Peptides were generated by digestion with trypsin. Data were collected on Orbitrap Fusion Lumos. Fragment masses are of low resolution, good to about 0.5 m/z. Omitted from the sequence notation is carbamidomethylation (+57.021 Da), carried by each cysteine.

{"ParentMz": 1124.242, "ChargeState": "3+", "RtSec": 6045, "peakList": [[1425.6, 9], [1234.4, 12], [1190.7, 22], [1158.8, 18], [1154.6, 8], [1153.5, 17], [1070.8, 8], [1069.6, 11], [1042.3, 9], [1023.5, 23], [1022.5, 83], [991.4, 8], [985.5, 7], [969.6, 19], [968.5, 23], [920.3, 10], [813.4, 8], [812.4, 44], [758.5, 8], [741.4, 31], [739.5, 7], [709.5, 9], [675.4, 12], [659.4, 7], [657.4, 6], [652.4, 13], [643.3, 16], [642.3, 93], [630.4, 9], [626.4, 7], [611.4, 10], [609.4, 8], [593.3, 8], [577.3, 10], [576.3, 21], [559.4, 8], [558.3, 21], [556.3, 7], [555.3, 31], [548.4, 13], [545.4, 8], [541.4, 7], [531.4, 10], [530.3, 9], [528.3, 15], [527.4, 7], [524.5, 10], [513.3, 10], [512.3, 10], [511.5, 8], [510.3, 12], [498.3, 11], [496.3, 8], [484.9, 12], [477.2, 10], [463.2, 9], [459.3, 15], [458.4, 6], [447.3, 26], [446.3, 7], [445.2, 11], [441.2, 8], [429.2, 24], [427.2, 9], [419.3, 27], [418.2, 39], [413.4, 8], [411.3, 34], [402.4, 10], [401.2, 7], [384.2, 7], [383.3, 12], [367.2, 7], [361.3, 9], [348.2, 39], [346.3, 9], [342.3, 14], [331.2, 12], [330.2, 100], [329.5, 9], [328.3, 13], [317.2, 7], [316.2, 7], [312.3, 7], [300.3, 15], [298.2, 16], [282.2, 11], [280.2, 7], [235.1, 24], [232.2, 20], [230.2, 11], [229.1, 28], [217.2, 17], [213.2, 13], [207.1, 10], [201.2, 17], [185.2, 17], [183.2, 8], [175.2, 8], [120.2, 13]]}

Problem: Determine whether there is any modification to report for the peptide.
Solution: Yes - oxidation on M17.

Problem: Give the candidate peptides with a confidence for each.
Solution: FSLVEVTQSPSLLLQGM[+15.9949]VGSQMPIAVSHGEGR
Estimated probability: 0.99

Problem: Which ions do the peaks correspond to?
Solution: [(120.2, "immonium F"), (175.2, "y1"), (207.1, "a2"), (217.2, "b2-H2O"), (232.2, "y2"), (235.1, "b2"), (330.2, "b3-H2O"), (348.2, "b3"), (361.3, "y3"), (401.2, "y4-NH3"), (418.2, "y4"), (429.2, "b4-H2O"), (447.3, "b4"), (463.2, "y9++"), (555.3, "y5"), (556.3, "y5 13C"), (558.3, "b5-H2O or y16+++"), (576.3, "b5"), (577.3, "b5 13C"), (642.3, "y6"), (643.3, "y6 13C"), (675.4, "b6"), (741.4, "y7"), (812.4, "y8"), (813.4, "y8 13C"), (985.5, "y19++"), (991.4, "b9"), (1022.5, "y10"), (1023.5, "y10 13C"), (1042.3, "y20++"), (1153.5, "y11"), (1154.6, "y11 13C"), (1190.7, "y23++"), (1234.4, "y24++"), (1425.6, "y14")]

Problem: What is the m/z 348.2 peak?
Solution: The signal at m/z 348.2 corresponds to b3, namely the first 3 residues (FSL), charge 1+.

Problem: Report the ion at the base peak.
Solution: Ion b3-H2O is the peak at m/z 330.2: the first 3 residues (FSL), charge 1+ after loss of water.

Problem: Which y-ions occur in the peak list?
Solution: y1, y2, y3, y4, y5, y6, y7, y8, y9, y10, y11, y14, y19, y20, y23 and y24.